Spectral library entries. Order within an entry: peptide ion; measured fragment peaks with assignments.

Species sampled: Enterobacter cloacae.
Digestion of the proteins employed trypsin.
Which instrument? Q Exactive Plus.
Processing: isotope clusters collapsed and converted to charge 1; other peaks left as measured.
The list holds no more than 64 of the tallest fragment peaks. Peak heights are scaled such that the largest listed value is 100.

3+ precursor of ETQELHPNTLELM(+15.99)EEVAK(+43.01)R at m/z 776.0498
- 175.120 | 72 = y1
- 180.102 | 24
- 185.093 | 20
- 187.146 | 10 = int(TL-CO)
- 201.088 | 9
- 212.103 | 20 = int(PN)
- 213.087 | 16 = b2-H2O
- 215.140 | 20 = int(TL)
- 230.115 | 9 = int(TQ)
- 241.083 | 9
- 243.135 | 10 = int(EL)
- 249.091 | 12 = int(M(+15.99)E-CO)
- 277.086 | 20 = int(M(+15.99)E)
- 283.142 | 14
- 323.136 | 9
- 341.148 | 12 = b3-H2O
- 346.220 | 16 = y2
- 390.171 | 11 = int(ELM(+15.99))
- 400.233 | 17 = y3-NH3
- 417.260 | 53 = y3
- 432.201 | 9
- 470.190 | 15 = b4-H2O
- 473.324 | 16
- 516.328 | 65 = y4
- 573.286 | 15 = b10-H2O²⁺
- 582.295 | 10 = b10²⁺
- 602.370 | 22
- 628.343 | 11 = y5-NH3
- 645.366 | 55 = y5
- 646.814 | 23 = b11²⁺
- 653.327 | 17
- 716.319 | 12
- 720.338 | 32 = b6-H2O
- 731.410 | 66
- 734.730 | 9
- 738.347 | 42 = b6
- 757.391 | 46 = y6-NH3
- 774.413 | 69 = y6
- 782.374 | 30
- 815.449 | 11
- 857.456 | 16 = y7-CH4SO
- 878.446 | 20
- 879.430 | 11
- 895.462 | 16
- 904.417 | 19 = y7-NH3
- 921.452 | 37 = y7
- 921.459 | 19
- 931.433 | 14 = b8-H2O
- 934.474 | 8
- 982.486 | 91
- 1000.430 | 9
- 1014.475 | 10
- 1032.484 | 54 = b9-H2O
- 1034.528 | 11 = y8
- 1045.521 | 9
- 1081.559 | 19
- 1145.567 | 19 = b10-H2O
- 1146.546 | 9 = b10-NH3
- 1163.580 | 39 = b10
- 1274.615 | 37 = b11-H2O
- 1292.613 | 100 = b11
- 1387.676 | 9 = b12-H2O
- 1406.706 | 18
- 2114.973 | 9
Assignment confidence: 90%